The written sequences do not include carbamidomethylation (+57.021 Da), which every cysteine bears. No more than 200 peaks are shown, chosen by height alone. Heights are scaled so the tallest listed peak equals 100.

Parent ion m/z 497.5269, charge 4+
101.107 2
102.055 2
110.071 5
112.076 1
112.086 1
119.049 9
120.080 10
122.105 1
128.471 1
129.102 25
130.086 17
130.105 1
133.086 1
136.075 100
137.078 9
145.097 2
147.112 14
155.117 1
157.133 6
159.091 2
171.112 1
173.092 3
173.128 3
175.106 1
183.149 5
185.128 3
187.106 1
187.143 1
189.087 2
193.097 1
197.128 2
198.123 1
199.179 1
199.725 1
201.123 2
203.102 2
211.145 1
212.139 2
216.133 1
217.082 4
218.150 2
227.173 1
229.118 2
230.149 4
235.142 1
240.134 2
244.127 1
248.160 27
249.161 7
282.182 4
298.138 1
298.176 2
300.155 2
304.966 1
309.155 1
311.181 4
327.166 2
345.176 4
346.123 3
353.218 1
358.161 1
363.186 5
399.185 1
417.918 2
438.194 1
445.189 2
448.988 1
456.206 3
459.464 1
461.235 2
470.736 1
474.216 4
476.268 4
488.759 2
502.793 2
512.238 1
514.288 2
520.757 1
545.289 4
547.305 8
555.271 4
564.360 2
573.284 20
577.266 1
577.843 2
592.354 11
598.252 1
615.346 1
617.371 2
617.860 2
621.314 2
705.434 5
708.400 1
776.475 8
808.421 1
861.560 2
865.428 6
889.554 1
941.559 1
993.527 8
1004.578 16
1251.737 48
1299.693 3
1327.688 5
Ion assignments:
a1: 101.11
immonium E: 102.06
immonium R-NH3: 112.09
y1-H2O: 129.10
y1-NH3: 130.09
y1-H2O 13C: 130.11
immonium Y: 136.08
immonium Y 13C: 137.08
y1: 147.11
internal-LA-CO: 157.13
b3^2: 173.09
internal-PL-CO: 183.15
internal-LA: 185.13
internal-SE-CO: 189.09
b2-H2O: 198.12
internal-EV-CO: 201.12
internal-PL: 211.15
b2: 216.13
internal-SE: 217.08
internal-EV: 229.12
y2-H2O: 230.15
y2: 248.16
y2 13C: 249.16
internal-PLA: 282.18
internal-ALD: 300.16
internal-PGR: 311.18
b3-H2O: 327.17
b3: 345.18
internal-SEE: 346.12
internal-EEV: 358.16
y3: 363.19
y12^3: 417.92
internal-SEEV: 445.19
b4-H2O: 456.21
b4: 474.22
y4: 476.27
a5: 545.29
y5: 547.31
b5-H2O: 555.27
b5: 573.28
y11^2: 577.84
internal-PGRPLA: 592.35
y12-H2O^2: 617.37
y12-NH3^2: 617.86
y9: 941.56
y12: 1251.74
a12: 1299.69
b12: 1327.69
Candidate: KSEEVYPGRPLAIALDTK (prob. 0.99)
Mods: none | Calculated mass: 1986.0786 Da | Bonds covered: 13 of 17 | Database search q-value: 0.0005 | Precursor neutral mass: 1986.078 Da

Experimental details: Protein cleavage by trypsin. The spectra were recorded on Q Exactive. The peak lists were processed by MaxQuant, which moves fragments of known charge to their 1+ m/z.